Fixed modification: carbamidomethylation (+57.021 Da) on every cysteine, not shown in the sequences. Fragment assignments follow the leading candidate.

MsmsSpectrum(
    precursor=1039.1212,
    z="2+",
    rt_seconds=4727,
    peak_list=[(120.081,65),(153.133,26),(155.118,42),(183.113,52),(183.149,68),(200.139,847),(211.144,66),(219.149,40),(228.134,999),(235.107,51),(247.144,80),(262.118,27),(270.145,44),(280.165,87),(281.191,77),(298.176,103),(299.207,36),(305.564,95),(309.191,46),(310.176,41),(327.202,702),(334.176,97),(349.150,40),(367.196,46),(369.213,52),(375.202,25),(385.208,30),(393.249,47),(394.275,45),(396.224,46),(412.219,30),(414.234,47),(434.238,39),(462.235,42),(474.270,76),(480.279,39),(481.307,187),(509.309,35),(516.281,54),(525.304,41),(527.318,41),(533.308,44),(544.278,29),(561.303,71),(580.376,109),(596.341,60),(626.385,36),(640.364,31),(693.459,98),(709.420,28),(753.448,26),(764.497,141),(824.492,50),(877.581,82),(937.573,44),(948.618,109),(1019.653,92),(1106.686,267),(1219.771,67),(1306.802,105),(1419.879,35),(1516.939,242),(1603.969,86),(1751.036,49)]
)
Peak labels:
ion	m/z
y1	153.133
y3	281.191
y4	394.275
y5	481.307
y6	580.376
y7	693.459
y8	764.497
y9	877.581
y10	948.618
y11	1019.653
y12	1106.686
y13	1219.771
y14	1306.802
y15	1419.879
y16	1516.939
y17	1603.969
y18	1751.036
b2	228.134
b3	327.202
b4	474.270
b5	561.303
b3-H2O	309.191
b3-NH3	310.176
b5-NH3	544.278
a2	200.139
a3	299.207
a5	533.308
int(PL-CO)	183.149
int(PL)	211.144
int(VF-CO)	219.149
int(FS)	235.107
int(VF)	247.144
int(SPL-H2O)	280.165
int(SPL)	298.176
int(VFS)	334.176
int(SPLS)	385.208
immonium F	120.081
Interpretation: NIVFSPLSISAALALVSLGAK(+6.02)
Assignment confidence: 0.99
Close rivals: none
PTMs: a heavy SILAC label on K21 | Explained intensity: 82% | Order taken from the database: N1-I2, G19-A20

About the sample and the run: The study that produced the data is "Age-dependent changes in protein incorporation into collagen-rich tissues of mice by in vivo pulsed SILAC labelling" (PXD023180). Sample species: Mus musculus. Conditions of this sample: treatment: pulsed SILAC heavy lysine diet. The peptides come from proteins digested with trypsin. The peptide ions were fragmented by HCD.